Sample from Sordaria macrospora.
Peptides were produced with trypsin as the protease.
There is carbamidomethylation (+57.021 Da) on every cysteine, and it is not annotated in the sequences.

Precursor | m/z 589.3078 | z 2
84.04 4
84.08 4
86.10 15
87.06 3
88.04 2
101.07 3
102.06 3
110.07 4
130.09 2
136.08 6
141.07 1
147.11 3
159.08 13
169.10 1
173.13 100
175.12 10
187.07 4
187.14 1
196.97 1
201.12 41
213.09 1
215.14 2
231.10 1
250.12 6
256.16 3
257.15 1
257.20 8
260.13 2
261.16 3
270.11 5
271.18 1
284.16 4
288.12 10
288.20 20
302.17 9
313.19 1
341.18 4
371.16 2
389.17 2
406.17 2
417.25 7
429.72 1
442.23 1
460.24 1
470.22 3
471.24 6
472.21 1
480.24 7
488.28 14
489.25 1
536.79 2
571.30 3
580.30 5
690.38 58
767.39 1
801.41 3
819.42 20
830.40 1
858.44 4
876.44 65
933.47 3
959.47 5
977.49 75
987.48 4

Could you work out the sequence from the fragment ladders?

In neutral form, the 2+ precursor at m/z 589.3078 has a mass of 1176.601 Da.

y ions read from the C-terminal end; the starting point is water plus a proton (19.018):
y1 175.12: +156.10 = R
y2 288.20: +113.08 = L/I
y3 417.25: +129.05 = E
y4 488.28: +71.03 = A
y6 690.38: +202.10 = maybe T + T
y7 819.42: +129.04 = E
y8 876.44: +57.02 = G
y9 977.49: +101.05 = T
Remainder from the last y ion to MH+: 200.12 = a mass that would fit L/I + S, or T + V

b fragments, read from the N-terminus, starting with one proton (1.007):
b2 201.12: +200.11 = a mass that would fit L/I + S, or T + V
b3 302.17: +101.05 = T

Result: [200.11]TGE[202.10]AELR, incomplete where a mass is shown. Read L as L or I.

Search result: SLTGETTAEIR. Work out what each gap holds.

SL accounts for the 200.11 gap (calc. 200.116).
TT accounts for the 202.10 gap (calc. 202.095).
Calculated mass 1176.599 Da; observed 1176.601 Da.

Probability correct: 99%
Peak assignments:
- 84.04: immonium E-H2O
- 86.10: immonium L/I
- 102.06: immonium E
- 141.07: internal TG-H2O
- 159.08: internal TG
- 173.13: a2
- 175.12: y1
- 187.07: internal GE
- 187.14: internal LT-CO
- 201.12: b2
- 213.09: internal ET-H2O
- 215.14: internal LT
- 231.10: internal ET
- 270.11: internal TGE-H2O
- 271.18: y2-NH3
- 284.16: b3-H2O
- 288.12: internal TGE
- 288.20: y2
- 302.17: b3
- 341.18: b4-H2O
- 389.17: internal TGET
- 417.25: y3
- 429.72: y8-H2O^2
- 470.22: b5-H2O
- 480.24: y9-H2O^2
- 488.28: y4
- 489.25: y9^2
- 536.79: y10-H2O^2
- 580.30: precursor-H2O^2
- 690.38: y6
- 801.41: y7-H2O
- 819.42: y7
- 858.44: y8-H2O
- 876.44: y8
- 959.47: y9-H2O
- 977.49: y9